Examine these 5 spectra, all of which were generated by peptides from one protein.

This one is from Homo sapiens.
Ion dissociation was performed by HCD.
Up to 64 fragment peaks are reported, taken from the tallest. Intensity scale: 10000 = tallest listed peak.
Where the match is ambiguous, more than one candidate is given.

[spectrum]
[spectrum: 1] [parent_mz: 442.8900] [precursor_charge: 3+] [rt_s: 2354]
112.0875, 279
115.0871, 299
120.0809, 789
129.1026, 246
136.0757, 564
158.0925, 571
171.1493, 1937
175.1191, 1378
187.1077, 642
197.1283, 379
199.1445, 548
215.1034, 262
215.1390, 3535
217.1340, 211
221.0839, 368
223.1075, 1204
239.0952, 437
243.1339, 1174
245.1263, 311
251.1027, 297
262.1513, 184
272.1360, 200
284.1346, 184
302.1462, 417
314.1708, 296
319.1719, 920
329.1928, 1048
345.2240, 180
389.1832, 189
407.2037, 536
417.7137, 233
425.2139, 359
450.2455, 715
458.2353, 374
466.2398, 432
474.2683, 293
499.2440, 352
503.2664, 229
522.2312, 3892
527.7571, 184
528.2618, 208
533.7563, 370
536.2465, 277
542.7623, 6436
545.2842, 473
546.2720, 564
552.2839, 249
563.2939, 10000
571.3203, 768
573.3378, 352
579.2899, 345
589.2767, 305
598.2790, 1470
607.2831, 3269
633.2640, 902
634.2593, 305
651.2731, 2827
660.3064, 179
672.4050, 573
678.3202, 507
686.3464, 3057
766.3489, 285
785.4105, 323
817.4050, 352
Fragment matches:
  175.1191 y1
  262.1513 y2
  319.1719 y3
  466.2398 y4
  563.2939 y5
  678.3202 y6
  417.7137 y7^2
  499.2440 y8^2
  542.7623 y9^2
  607.2831 y10^2
  243.1339 b2
  158.0925 y1-NH3
  245.1263 y2-NH3
  302.1462 y3-NH3
  545.2842 y5-H2O
  546.2720 y5-NH3
  660.3064 y6-H2O
  533.7563 y9-H2O^2
  598.2790 y10-H2O^2
  215.1390 a2
  223.1075 internal-SY-CO
  251.1027 internal-SY
  272.1360 internal-RD
  389.1832 internal-PFGS
  407.2037 internal-SYR
  522.2312 internal-SYRD
  536.2465 internal-ESYR
  112.0875 Imm-R-NH3
  120.0809 Imm-F
  136.0757 Imm-Y
Top hit: IESYRDPFGSR (prob. 90%)

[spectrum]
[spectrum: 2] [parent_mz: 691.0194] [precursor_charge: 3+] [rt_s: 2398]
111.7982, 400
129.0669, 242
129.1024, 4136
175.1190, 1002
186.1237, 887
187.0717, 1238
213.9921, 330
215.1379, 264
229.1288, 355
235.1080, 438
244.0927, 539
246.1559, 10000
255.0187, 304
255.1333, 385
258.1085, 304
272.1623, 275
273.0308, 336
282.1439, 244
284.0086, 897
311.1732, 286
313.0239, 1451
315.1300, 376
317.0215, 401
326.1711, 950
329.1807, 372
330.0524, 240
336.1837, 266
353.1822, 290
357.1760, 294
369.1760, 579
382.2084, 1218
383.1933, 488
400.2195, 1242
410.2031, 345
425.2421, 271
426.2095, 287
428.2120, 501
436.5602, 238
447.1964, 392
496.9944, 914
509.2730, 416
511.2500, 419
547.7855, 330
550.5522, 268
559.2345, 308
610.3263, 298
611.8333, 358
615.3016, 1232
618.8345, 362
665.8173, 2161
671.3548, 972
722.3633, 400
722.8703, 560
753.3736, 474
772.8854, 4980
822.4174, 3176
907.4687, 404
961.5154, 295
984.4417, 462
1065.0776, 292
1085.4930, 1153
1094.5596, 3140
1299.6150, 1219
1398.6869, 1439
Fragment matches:
  175.1190 y1
  246.1559 y2
  671.3548 y6
  336.1837 y6^2
  615.3016 y12^2
  665.8173 y13^2
  722.3633 y14^2
  772.8854 y15^2
  822.4174 y16^2
  907.4687 y18^2
  129.0669 b2
  258.1085 b3
  315.1300 b4
  428.2120 b5
  229.1288 y2-NH3
  410.2031 b5-H2O
  509.2730 b6-H2O
  610.3263 b7-H2O
  400.2195 a5
  187.0717 internal-GE
  215.1379 internal-TI
  244.0927 internal-GEG
  357.1760 internal-GEGL
  426.2095 internal-DGRP
  559.2345 internal-PTTGSD
  722.8703 y14^2 M+1
Top hit: AGEGLVTITPTTGSDGRPDAR (prob. 99%)

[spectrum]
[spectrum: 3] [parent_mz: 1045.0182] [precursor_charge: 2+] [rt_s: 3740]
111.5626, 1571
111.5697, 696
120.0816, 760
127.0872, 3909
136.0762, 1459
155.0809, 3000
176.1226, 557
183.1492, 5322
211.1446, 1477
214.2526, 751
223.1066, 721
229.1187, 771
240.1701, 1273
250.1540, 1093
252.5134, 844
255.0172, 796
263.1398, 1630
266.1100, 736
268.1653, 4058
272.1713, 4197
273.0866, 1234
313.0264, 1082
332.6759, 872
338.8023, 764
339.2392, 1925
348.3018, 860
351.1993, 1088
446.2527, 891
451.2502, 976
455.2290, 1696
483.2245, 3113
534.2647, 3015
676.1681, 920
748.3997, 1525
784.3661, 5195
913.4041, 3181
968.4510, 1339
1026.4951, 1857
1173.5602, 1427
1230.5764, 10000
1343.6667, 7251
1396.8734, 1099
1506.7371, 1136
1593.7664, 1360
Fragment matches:
  263.1398 y2
  534.2647 y4
  784.3661 y6
  913.4041 y7
  1026.4951 y8
  1173.5602 y9
  1230.5764 y10
  1343.6667 y11
  1506.7371 y12
  1593.7664 y13
  155.0809 b2
  268.1653 b3
  250.1540 b3-H2O
  127.0872 a2
  240.1701 a3
  183.1492 internal-PI-CO
  211.1446 internal-PI
  229.1187 internal-VE
  120.0816 Imm-F
  136.0762 Imm-Y
Top hit: GPIVESYIGFIESYRDPF (prob. 99%)

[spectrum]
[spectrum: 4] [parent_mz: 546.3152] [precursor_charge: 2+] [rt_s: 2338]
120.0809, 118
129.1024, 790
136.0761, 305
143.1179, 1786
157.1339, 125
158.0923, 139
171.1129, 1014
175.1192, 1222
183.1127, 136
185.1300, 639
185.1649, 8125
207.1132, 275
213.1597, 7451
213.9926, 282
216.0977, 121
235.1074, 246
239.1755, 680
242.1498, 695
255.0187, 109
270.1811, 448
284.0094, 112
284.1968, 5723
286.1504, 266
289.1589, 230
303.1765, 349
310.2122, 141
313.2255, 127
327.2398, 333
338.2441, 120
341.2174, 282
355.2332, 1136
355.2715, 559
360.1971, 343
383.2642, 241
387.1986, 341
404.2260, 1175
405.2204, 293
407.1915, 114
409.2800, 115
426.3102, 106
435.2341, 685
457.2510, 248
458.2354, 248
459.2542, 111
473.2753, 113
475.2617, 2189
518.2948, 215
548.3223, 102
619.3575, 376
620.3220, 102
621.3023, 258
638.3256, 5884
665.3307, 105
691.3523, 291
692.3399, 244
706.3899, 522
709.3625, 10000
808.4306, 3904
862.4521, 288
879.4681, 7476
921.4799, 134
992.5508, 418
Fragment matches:
  175.1192 y1
  303.1765 y2
  404.2260 y3
  475.2617 y4
  638.3256 y5
  709.3625 y6
  808.4306 y7
  879.4681 y8
  992.5508 y9
  213.1597 b2
  284.1968 b3
  383.2642 b4
  158.0923 y1-NH3
  286.1504 y2-NH3
  387.1986 y3-NH3
  457.2510 y4-H2O
  458.2354 y4-NH3
  621.3023 y5-NH3
  691.3523 y6-H2O
  692.3399 y6-NH3
  185.1649 a2
  355.2715 a4
  143.1179 internal-AV-CO
  157.1339 internal-LA-CO
  171.1129 internal-AV
  185.1300 internal-LA
  207.1132 internal-AY-CO
  235.1074 internal-AY
  242.1498 internal-AVA
  355.2332 internal-LAVA
  407.1915 internal-AYAT
  136.0761 Imm-Y
Top hit: VLAVAYATQR (prob. 99%)

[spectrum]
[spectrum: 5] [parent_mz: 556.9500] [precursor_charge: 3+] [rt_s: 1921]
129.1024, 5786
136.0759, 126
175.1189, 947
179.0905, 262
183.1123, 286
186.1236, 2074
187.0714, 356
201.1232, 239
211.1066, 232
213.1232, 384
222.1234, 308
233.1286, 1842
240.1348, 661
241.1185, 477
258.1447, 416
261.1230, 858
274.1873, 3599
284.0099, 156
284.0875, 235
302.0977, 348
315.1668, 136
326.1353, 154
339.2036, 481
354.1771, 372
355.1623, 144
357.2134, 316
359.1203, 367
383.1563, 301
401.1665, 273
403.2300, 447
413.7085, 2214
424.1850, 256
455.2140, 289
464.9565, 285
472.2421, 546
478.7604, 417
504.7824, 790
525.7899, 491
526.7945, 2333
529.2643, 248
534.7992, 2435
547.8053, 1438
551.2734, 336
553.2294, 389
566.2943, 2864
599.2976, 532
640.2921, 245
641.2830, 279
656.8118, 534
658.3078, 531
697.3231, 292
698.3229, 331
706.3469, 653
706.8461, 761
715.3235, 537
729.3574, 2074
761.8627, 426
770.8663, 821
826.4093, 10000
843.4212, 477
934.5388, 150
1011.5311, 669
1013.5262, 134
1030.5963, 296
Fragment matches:
  175.1189 y1
  274.1873 y2
  403.2300 y3
  566.2943 y4
  729.3574 y5
  826.4093 y6
  413.7085 y6^2
  1011.5311 y8
  599.2976 y10^2
  656.8118 y11^2
  706.3469 y12^2
  770.8663 y13^2
  258.1447 b2
  357.2134 b3
  472.2421 b4
  529.2643 b5
  658.3078 b6
  715.3235 b7
  843.4212 b8
  698.3229 b12^2
  761.8627 y13-H2O^2
  240.1348 b2-H2O
  241.1185 b2-NH3
  339.2036 b3-H2O
  455.2140 b4-NH3
  640.2921 b6-H2O
  641.2830 b6-NH3
  551.2734 prec-NH3^3
  186.1236 internal-GK
  187.0714 internal-GE
  233.1286 internal-PY-CO
  261.1230 internal-PY
  284.0875 internal-DGE-H2O
  302.0977 internal-DGE
  315.1668 internal-EGK
  359.1203 internal-DGEG
  401.1665 internal-EVDG
  424.1850 internal-PYY
  553.2294 internal-PYYE
  136.0759 Imm-Y
  706.8461 y12^2 M+1
Top hit: KEVDGEGKPYYEVR (prob. 90%)

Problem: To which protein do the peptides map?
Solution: Dipeptidyl peptidase 3 (DPP3, Q9NY33).

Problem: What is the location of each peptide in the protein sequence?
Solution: KEVDGEGKPYYEVR (202-215), GPIVESYIGFIESYRDPF (305-322), IESYRDPFGSR (315-325), VLAVAYATQR (412-421), AGEGLVTITPTTGSDGRPDAR (582-602).

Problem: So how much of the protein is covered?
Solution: They cover 66 of 737 residues (9%).